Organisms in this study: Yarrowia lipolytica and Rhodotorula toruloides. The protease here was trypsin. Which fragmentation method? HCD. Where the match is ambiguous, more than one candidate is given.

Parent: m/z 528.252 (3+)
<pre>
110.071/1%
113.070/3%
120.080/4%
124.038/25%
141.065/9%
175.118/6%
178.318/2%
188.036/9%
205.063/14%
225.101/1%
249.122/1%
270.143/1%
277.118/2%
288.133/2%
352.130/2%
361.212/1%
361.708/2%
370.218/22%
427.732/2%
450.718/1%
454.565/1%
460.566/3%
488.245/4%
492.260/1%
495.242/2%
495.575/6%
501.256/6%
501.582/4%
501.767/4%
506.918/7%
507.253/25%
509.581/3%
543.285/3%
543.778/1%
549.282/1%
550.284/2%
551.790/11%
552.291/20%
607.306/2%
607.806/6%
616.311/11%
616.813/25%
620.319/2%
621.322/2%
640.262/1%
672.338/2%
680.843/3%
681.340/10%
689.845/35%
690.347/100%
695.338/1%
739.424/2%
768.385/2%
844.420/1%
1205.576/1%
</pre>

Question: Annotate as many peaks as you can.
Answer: 175.118 y1 +R; 739.424 y6; 370.218 y6^2; 427.732 y7^2 +D; 551.790 y9^2 +TF; 616.311 y10^2 +E; 689.845 y11^2 +F; 205.063 b2 +GM[+15.9949]; 352.130 b3 +F; 361.212 y6-H2O^2; 361.708 y6-NH3^2; 492.260 y8-H2O^2; 607.306 y10-H2O^2; 680.843 y11-H2O^2; 141.065 b2-CH4SO; 288.133 b3-CH4SO; 506.918 precursor-CH4SO^3; 110.071 H immonium; 120.080 F immonium

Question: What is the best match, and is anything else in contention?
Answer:
1. GM[+15.9949]FETFDHSAIRR [99%]